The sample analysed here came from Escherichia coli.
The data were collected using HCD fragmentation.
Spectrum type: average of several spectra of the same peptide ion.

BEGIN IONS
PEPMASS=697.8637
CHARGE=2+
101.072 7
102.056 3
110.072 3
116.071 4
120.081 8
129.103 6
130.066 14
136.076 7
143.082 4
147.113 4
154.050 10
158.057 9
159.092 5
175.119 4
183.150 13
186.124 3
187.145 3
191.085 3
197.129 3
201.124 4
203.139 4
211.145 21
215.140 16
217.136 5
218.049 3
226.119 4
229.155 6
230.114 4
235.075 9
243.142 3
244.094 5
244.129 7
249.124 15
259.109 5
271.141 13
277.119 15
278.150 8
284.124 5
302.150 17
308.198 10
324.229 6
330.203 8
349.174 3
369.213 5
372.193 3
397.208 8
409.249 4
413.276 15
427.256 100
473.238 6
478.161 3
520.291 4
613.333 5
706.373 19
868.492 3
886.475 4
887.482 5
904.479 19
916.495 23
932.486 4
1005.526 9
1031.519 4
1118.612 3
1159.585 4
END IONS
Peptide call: EFITPTPFISDK - secure, 99%
Modified residues: none; Formula: C66H99N13O20; Explained intensity: 24%; Bond coverage: 6 of 11; From protein: Outer membrane protein assembly factor BamA (bamA, P0A940); Species: Escherichia coli; Order not shown by the fragments: E1-F2, P5-T6, P7-I9, S10-D11
Assignments:
y6	706.373
y8	904.479
b2	277.119
a2	249.124
y9	1005.526
imm. F	120.081
TPTP internal	397.208
y2-H2O	244.129
b4-H2O	473.238
y1-H2O	129.103
b2-H2O	259.109
y8-H2O	886.475
y1	147.113
y10	1118.612
y3	349.174
b3-H2O	372.193
a1	102.056